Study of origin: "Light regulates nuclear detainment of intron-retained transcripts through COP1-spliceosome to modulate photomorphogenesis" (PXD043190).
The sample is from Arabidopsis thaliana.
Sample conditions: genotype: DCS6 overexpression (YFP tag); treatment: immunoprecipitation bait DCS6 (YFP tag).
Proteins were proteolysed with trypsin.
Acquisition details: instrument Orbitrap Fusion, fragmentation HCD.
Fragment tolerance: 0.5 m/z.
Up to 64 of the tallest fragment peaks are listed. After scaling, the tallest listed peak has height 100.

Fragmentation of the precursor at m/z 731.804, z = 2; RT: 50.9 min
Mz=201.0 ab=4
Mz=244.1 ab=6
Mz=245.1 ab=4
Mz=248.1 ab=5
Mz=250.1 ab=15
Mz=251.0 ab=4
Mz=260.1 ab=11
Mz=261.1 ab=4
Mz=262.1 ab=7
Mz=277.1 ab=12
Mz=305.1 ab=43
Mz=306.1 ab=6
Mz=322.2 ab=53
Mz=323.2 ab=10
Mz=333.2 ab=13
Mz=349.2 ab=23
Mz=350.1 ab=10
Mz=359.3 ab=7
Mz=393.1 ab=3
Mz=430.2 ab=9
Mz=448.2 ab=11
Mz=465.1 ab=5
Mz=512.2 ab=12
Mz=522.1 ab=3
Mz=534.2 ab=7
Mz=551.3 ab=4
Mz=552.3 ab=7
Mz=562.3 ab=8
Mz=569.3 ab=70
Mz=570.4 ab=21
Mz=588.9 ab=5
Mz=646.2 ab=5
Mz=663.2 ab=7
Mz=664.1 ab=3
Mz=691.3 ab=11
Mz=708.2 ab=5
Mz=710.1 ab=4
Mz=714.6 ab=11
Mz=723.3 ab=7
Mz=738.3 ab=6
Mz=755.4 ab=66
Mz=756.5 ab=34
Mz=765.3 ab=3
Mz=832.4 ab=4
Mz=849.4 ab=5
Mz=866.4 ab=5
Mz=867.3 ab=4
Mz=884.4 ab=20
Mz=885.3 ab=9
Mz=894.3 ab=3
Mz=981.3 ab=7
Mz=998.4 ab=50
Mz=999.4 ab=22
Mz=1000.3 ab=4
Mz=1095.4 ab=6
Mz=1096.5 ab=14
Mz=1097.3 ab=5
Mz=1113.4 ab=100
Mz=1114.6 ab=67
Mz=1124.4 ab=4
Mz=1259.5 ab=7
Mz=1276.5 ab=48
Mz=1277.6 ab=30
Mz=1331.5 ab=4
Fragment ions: 262.1 y2, 349.2 y3, 512.2 y4, 569.3 y5, 755.4 y6, 884.4 y7, 998.4 y8, 1113.4 y9, 1276.5 y10, 465.1 b3, 708.2 b5, 894.3 b6, 244.1 y2-H2O, 552.3 y5-NH3, 738.3 y6-NH3, 981.3 y8-NH3, 1095.4 y9-H2O, 1259.5 y10-NH3, 333.2 b2-NH3, 562.3 b4-NH3, 691.3 b5-NH3, 322.2 a2, 1096.5 y9-NH3 or b8-H2O, 570.4 y5 M+1, 756.5 y6 M+1, 885.3 y7 M+1, 999.4 y8 M+1, 1114.6 y9 M+1, 1277.6 y10 M+1
Potential peptides:
#1 WYDNEWGYSSR [0.99]
Modifications: none
Calculated monoisotopic mass: 1461.5949 Da
Share of listed intensity explained: 74%
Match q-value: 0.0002
Neutral mass: 1461.593 Da
Cleavage: one end was not made by the enzyme
Order not shown by the fragments: S10-R11